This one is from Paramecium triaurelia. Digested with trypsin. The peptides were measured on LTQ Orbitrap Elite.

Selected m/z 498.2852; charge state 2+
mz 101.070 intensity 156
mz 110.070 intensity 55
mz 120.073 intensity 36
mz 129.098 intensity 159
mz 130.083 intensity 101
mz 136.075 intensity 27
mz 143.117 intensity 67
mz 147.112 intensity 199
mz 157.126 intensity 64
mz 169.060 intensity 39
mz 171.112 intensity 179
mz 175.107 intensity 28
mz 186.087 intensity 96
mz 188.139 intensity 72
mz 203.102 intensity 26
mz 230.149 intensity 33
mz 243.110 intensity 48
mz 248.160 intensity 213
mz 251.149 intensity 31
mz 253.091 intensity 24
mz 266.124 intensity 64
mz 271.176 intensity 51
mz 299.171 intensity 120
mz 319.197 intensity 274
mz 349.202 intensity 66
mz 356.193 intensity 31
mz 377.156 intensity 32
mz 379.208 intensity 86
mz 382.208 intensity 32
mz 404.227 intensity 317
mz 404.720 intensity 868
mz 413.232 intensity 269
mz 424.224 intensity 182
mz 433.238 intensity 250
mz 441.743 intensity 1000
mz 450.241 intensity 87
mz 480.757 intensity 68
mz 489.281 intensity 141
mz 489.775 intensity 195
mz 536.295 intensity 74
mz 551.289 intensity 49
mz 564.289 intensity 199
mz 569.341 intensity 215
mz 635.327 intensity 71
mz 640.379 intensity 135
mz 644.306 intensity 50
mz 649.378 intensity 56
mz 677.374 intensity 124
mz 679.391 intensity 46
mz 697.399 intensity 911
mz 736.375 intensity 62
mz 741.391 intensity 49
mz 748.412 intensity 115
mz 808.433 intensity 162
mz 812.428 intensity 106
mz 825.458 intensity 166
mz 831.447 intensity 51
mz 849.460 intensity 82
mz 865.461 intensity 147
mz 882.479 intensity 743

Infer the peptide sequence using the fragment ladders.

The neutral mass calculated from the precursor m/z 498.2852 and charge 2+ is 994.556 Da.

y ions: C-terminus first, starting mass water plus a proton (19.018):
y1 147.112: +128.094 = K
y2 248.160: +101.048 = T
y3 319.197: +71.037 = A
y5 569.341: +250.144 = maybe H + L/I; order not shown
y6 640.379: +71.038 = A
y7 697.399: +57.020 = G
y8 825.458: +128.059 = Q
y9 882.479: +57.021 = G
Taking the last y ion from MH+ leaves 113.08 = L/I

b ions in order from the N-terminus, measured from a proton (1.007):
b2 171.112: +170.105 = maybe A + V, or G + L/I; order not shown
b3 299.171: +128.059 = Q
b4 356.193: +57.022 = G
b6 564.289: +208.096 = maybe A + H; order not shown
b7 677.374: +113.085 = L/I
b8 748.412: +71.038 = A
b9 849.460: +101.048 = T
From the final b ion to the whole peptide (MH+ minus water): 128.09 = K

b 564.289 plus y 569.341 differs from the neutral mass plus two protons by 137.06 = H

The sequence assigned to this spectrum is IGQGAHIATK, and its computed mass is 994.556 Da. Telling L from I takes more than these masses.

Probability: 0.99
Peak labels:
147.112	y(1)+
248.160	y(2)+
319.197	y(3)+
569.341	y(5)+
640.379	y(6)+
697.399	y(7)+
349.202	y(7)++
825.458	y(8)+
413.232	y(8)++
882.479	y(9)+
441.743	y(9)++
171.112	b(2)+
299.171	b(3)+
356.193	b(4)+
564.289	b(6)+
677.374	b(7)+
748.412	b(8)+
849.460	b(9)+
230.149	y(2)-H2O+
679.391	y(7)-H2O+
808.433	y(8)-NH3+
404.227	y(8)-H2O++
404.720	y(8)-NH3++
865.461	y(9)-NH3+
831.447	b(9)-H2O+
143.117	a(2)+
271.176	a(3)+
536.295	a(6)+
649.378	a(7)+
489.281	parent-H2O++
489.775	parent-NH3++
186.087	int(GQ)
243.110	int(GQG)
251.149	int(HI)
266.124	int(GAH)
379.208	int(GAHI)
101.070	Imm-Q
110.070	Imm-H